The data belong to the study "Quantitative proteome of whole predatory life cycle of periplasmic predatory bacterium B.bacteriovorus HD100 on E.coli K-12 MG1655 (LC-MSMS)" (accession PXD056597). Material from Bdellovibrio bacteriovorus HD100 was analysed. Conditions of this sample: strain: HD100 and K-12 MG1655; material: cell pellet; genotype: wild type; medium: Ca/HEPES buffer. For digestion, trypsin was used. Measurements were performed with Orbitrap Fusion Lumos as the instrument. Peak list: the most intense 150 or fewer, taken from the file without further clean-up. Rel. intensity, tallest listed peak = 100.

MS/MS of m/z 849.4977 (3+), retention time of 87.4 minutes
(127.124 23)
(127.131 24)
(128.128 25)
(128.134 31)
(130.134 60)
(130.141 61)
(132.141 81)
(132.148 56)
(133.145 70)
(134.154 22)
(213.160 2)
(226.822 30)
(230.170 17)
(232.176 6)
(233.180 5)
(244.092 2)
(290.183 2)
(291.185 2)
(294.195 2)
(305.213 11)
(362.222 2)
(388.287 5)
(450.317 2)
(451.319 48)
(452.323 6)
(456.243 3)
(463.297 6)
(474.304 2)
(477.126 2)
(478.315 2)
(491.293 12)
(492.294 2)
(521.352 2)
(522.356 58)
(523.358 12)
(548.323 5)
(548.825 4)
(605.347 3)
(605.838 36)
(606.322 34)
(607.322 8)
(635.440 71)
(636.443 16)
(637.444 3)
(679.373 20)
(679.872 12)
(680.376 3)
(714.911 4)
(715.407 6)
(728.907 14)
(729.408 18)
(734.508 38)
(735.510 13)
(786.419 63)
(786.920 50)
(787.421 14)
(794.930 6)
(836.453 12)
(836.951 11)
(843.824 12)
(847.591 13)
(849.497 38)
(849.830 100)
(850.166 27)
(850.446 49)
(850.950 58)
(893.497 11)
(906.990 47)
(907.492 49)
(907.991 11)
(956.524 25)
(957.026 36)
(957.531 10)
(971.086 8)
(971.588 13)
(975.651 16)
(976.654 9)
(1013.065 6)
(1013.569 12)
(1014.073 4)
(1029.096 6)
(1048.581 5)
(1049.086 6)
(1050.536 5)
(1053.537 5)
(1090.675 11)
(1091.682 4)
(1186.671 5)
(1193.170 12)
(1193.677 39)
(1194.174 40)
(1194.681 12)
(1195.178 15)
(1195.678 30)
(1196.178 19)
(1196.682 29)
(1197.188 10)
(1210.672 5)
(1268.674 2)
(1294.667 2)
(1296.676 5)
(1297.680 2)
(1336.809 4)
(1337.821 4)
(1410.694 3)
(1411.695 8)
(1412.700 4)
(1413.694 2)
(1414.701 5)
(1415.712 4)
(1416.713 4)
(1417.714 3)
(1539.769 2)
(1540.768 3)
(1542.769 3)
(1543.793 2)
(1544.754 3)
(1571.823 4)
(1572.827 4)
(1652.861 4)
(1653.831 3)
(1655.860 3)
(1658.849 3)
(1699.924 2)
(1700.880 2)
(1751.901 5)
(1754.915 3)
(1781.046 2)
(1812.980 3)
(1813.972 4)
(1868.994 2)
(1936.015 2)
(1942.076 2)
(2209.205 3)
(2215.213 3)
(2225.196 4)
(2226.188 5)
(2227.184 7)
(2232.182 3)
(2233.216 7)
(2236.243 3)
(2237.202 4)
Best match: [TMTpro]-WDGK[TMTpro]DFVDQLVLAK[TMTpro] (confidence 0.99)
Mods: a TMTpro tag on the N-terminus, a TMTpro tag on K4 and a TMTpro tag on K14 | Error: -0.5 ppm | Matched intensity: 72% | Cleavages seen: 12 of 13 | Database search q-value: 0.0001 | From protein: Aconitate hydratase A (leuC, Q6MJJ3) | Protein positions: 548-561 | Organism: Bdellovibrio bacteriovorus | Order not fixed by the main ion series: G3-K4
Fragment assignments:
451.32 → y1 +K[TMTpro]
522.36 → y2 +A
635.44 → y3 +L
734.51 → y4 +V
847.59 → y5 +L
975.65 → y6 +Q
1090.68 → y7 +D
1336.81 → y9 +FV
971.09 → y12(2+) +GK[TMTpro]D
491.29 → b1 +[TMTpro]-W
606.32 → b2 +D
548.32 → b4(2+) +GK[TMTpro]
1210.67 → b5 +D
605.84 → b5(2+)
679.37 → b6(2+) +F
728.91 → b7(2+) +V
1571.82 → b8 +D
786.42 → b8(2+)
1812.98 → b10 +QL
906.99 → b10(2+)
956.52 → b11(2+) +V
1013.07 → b12(2+) +L
1048.58 → b13(2+) +A
463.30 → a1
843.82 → p-NH3(3+)
849.50 → p(3+)
213.16 → int LV
244.09 → int DQ
456.24 → int VDQL
305.21 → whole tag
127.12 → tag reporter
127.13 → tag reporter
128.13 → tag reporter
128.13 → tag reporter
130.13 → tag reporter
130.14 → tag reporter
132.14 → tag reporter
132.15 → tag reporter
133.15 → tag reporter
134.15 → tag reporter
452.32 → y1 iso1
492.29 → b1 iso1
523.36 → y2 iso1
548.83 → b4(2+) iso1
607.32 → b2 iso1
636.44 → y3 iso1
637.44 → y3 iso2
679.87 → b6(2+) iso1
680.38 → b6(2+) iso2
729.41 → b7(2+) iso1
735.51 → y4 iso1
786.92 → b8(2+) iso1
787.42 → b8(2+) iso2
849.83 → p(3+) iso1
850.17 → p(3+) iso2
907.49 → b10(2+) iso1
907.99 → b10(2+) iso2
957.03 → b11(2+) iso1
957.53 → b11(2+) iso2
971.59 → y12(2+) iso1
976.65 → y6 iso1
1013.57 → b12(2+) iso1
1014.07 → b12(2+) iso2
1049.09 → b13(2+) iso1
1091.68 → y7 iso1
1337.82 → y9 iso1
1572.83 → b8 iso1
1813.97 → b10 iso1